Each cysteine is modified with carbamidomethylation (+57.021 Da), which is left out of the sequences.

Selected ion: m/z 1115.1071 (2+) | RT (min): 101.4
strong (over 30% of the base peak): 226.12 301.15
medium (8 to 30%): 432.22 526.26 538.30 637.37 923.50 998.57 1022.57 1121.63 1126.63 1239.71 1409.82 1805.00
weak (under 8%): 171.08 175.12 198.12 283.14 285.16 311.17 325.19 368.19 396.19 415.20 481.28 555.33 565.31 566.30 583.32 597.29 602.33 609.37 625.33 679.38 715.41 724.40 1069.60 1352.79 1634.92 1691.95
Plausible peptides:
1) AGAGLGGVPGVGGLGVSAGAVVPQPGAG (0.60)
Ions assigned: y4 at 301.15, PGA internal at 226.12, y6 at 526.26, y11 at 923.50, b8 at 583.32, a8 at 555.33, PGVGGL internal at 481.28, b8-H2O at 565.31, GLGG internal at 285.16, GGVP internal at 311.17, y7 at 625.33, y8 at 724.40, y4-H2O at 283.14, PGVGG internal at 368.19, VPQ internal at 325.19

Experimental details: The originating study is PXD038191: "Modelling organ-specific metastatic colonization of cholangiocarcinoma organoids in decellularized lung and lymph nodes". Sample origin: Homo sapiens. Peptides were generated by digestion with trypsin. Tandem mass spectra were obtained on Orbitrap Fusion Lumos by means of HCD fragmentation.